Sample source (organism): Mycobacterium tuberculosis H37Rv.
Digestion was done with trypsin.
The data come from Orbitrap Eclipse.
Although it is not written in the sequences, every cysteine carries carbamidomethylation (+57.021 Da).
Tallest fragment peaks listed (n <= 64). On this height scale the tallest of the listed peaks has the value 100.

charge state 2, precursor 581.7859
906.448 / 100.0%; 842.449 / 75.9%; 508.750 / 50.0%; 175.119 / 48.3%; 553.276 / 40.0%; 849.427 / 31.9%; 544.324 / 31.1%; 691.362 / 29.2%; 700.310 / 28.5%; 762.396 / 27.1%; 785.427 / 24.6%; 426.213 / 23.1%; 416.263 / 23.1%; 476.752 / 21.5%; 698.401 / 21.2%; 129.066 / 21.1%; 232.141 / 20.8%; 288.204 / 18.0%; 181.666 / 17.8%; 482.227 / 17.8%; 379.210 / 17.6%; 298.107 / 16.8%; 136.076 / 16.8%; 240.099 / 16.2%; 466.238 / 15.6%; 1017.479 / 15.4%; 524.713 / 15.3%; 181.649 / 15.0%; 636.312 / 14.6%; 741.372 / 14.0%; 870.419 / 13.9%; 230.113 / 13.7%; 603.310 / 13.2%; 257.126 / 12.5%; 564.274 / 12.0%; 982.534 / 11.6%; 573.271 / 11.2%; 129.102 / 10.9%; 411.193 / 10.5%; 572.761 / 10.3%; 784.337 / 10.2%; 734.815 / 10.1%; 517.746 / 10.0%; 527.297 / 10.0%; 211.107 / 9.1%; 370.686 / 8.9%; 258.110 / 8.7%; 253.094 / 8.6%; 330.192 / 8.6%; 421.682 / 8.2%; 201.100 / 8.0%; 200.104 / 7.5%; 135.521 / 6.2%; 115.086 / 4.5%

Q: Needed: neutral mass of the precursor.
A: Applying (m/z − 1.00728) × 2 yields 1161.557 Da.

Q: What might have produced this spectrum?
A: {"GAQGSAM(+15.99)QQLR": "firm, 99%"}

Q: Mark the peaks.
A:
175.119	y1
288.204	y2
416.263	y3
544.324	y4
691.362	y5
762.396	y6
849.427	y7
906.448	y8
553.276	y10^2+
129.066	b2
257.126	b3
527.297	y4-17
698.401	y6-64
785.427	y7-64
842.449	y8-64
1017.479	y9-17
508.750	y9-18^2+
240.099	b3-17
573.271	precursor-17^2+
200.104	internal AQ

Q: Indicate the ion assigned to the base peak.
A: m/z 906.448, ion y8, the last 8 residues (GSAMQQLR), charge 1+.